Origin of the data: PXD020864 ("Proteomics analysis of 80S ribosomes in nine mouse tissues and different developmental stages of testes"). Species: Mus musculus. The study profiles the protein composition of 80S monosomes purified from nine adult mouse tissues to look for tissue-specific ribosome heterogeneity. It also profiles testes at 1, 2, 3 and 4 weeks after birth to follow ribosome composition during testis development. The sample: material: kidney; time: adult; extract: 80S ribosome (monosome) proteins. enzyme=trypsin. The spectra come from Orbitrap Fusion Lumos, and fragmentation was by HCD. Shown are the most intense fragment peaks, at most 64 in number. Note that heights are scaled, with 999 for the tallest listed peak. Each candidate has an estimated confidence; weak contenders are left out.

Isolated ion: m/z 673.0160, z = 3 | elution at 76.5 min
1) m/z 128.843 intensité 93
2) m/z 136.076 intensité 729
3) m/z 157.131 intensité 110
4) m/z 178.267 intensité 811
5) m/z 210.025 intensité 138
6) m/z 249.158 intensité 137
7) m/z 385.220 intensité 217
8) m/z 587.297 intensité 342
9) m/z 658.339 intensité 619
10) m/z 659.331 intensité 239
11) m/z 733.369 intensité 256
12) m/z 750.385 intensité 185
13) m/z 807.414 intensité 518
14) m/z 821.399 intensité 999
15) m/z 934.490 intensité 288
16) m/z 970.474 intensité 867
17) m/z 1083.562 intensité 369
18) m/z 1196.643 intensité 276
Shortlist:
  [Carbamyl]-GLVHTQAGYLLYAAMTHK, doubtful
Precursor neutral mass: 2016.026 Da
What each peak is:
immonium Y	136.076
y3	385.220
y5	587.297
y6	658.339
b7-NH3	733.369
b7	750.385
b8	807.414
y7	821.399
y8	934.490
b9	970.474
b10	1083.562
b11	1196.643